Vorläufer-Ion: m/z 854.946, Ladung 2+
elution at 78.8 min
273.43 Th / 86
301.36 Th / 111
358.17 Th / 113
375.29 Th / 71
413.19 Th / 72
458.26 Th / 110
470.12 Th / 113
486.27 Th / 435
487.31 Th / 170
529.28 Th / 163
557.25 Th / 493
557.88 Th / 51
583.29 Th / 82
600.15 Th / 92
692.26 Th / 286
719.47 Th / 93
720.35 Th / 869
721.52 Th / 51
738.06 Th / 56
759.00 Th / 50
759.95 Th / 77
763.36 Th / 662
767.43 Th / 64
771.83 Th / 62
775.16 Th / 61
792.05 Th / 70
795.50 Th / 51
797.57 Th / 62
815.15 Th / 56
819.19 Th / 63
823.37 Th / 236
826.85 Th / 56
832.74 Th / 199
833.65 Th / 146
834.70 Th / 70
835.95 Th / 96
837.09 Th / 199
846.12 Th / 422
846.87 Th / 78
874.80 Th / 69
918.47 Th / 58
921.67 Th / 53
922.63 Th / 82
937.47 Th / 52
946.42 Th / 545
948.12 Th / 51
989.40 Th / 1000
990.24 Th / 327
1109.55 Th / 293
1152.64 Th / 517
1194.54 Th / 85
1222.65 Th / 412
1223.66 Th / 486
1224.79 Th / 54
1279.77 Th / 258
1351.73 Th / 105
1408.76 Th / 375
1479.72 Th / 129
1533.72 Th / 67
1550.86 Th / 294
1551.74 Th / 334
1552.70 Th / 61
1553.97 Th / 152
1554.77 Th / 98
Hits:
1. (tmt)-AGQAYPEYLGPTGR: firm
Calculated monoisotopic mass: 1707.8783 Da
Share of listed intensity explained: 71%
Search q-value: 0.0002
Protein's organism: Paratrimastix pyriformis
Measured neutral mass: 1707.877 Da
Order not fixed by the main ion series: P6-E7, P11-R14
Peak identities:
- a1, 273.43
- b1, 301.36
- b2, 358.17
- y4-NH3, 413.19
- a3, 458.26
- y5-NH3, 470.12
- b3, 486.27
- a4, 529.28
- b4, 557.25
- y6-NH3, 583.29
- y6, 600.15
- a5, 692.26
- b5, 720.35
- b5 isotope, 721.52
- y7, 763.36
- precursor-H2O 2+, 846.12
- a7, 918.47
- b7, 946.42
- y9, 989.40
- y9 isotope, 990.24
- b8, 1109.55
- y10, 1152.64
- a9, 1194.54
- b9, 1222.65
- y11, 1223.66
- y11 isotope, 1224.79
- b10, 1279.77
- y12, 1351.73
- y13, 1408.76

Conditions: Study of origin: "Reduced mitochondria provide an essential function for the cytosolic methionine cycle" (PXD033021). The sample was sourced from Paratrimastix pyriformis. The sample: material: cells; tmt channels: differential centrifugation subcellular fractions (LOPIT). The digestion used trypsin. MS instrument: Orbitrap Fusion | fragmentation: CID. Expect fragment mass errors of up to 0.5 m/z.